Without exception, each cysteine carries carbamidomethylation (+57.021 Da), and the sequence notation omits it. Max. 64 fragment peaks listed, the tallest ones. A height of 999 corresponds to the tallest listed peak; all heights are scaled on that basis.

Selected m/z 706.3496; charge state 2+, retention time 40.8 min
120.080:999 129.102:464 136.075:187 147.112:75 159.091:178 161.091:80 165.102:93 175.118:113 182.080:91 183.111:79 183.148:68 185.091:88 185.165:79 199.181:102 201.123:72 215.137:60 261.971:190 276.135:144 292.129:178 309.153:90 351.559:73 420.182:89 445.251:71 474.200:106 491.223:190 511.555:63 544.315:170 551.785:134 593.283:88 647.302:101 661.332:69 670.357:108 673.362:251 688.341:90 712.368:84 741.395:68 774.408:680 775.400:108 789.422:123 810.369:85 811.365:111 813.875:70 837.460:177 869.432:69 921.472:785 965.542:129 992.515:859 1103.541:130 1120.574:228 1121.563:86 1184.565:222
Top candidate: SGFQAFTEVNGVR (confidence 99%)
Modified residues: none; Molecular formula: C62H94N18O20; Theoretical neutral mass: 1410.6892 Da; Precursor mass error: -3.2 ppm; Share of listed intensity explained: 57%; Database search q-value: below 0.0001; Precursor neutral mass: 1410.685 Da; Order taken from the database: S1-F3, N10-V12
Explained peaks:
120.080 999 imm F
129.102 464 none
136.075 187 none
147.112 75 none
159.091 178 none
161.091 80 none
165.102 93 none
175.118 113 y1
182.080 91 none
183.111 79 none
183.148 68 none
185.091 88 none
185.165 79 none
199.181 102 none
201.123 72 none
215.137 60 none
261.971 190 none
276.135 144 FQ internal
292.129 178 b3
309.153 90 none
351.559 73 none
420.182 89 b4
445.251 71 y4
474.200 106 b5-NH3
491.223 190 b5
511.555 63 none
544.315 170 y5
551.785 134 y10-H2O++
593.283 88 none
647.302 101 none
661.332 69 none
670.357 108 none
673.362 251 y6
688.341 90 none
712.368 84 none
741.395 68 none
774.408 680 y7
775.400 108 none
789.422 123 none
810.369 85 none
811.365 111 none
813.875 70 none
837.460 177 none
869.432 69 none
921.472 785 y8
965.542 129 none
992.515 859 y9
1103.541 130 y10-NH3
1120.574 228 y10
1121.563 86 none
1184.565 222 none

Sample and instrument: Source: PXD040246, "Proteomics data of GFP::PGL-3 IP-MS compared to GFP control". The sample material stems from Caenorhabditis elegans. Experimental condition: material: embryos; treatment: heat stress (26 °C); extract: GFP-Trap immunoprecipitation. Digestion was done with trypsin. The instrument in this experiment was Orbitrap Exploris 480; ions were fragmented by HCD.